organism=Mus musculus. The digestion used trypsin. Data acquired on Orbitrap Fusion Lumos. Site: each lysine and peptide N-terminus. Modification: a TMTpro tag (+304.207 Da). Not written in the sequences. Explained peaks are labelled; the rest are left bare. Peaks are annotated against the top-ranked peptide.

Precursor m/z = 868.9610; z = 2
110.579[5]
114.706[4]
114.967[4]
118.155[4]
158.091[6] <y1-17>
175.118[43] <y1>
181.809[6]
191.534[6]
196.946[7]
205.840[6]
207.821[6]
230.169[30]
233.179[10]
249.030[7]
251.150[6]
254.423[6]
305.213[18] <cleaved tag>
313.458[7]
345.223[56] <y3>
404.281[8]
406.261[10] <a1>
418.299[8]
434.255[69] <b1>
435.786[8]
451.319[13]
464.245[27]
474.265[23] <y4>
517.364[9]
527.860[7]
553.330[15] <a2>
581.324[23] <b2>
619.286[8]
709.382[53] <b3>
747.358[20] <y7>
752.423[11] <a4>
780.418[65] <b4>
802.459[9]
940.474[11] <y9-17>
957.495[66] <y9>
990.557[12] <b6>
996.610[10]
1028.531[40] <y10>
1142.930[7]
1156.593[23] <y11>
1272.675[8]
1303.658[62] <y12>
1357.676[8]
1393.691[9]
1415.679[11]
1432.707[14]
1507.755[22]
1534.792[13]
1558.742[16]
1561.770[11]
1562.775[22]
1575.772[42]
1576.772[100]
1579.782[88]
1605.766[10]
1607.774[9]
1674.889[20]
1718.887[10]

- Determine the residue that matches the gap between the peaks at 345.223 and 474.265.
  Observed 129.042, residue mass 129.043, matched to glutamate (E).

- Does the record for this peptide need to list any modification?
  No modifications to list.

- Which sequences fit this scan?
  EFQAPIGSEEGLR (very strong)

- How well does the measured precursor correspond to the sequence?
  Error +0.5 ppm vs. calculated m/z 868.9606.

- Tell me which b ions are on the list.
  b1, b2, b3, b4 and b6.

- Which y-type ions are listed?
  y1, y3, y4, y7, y9, y10, y11 and y12.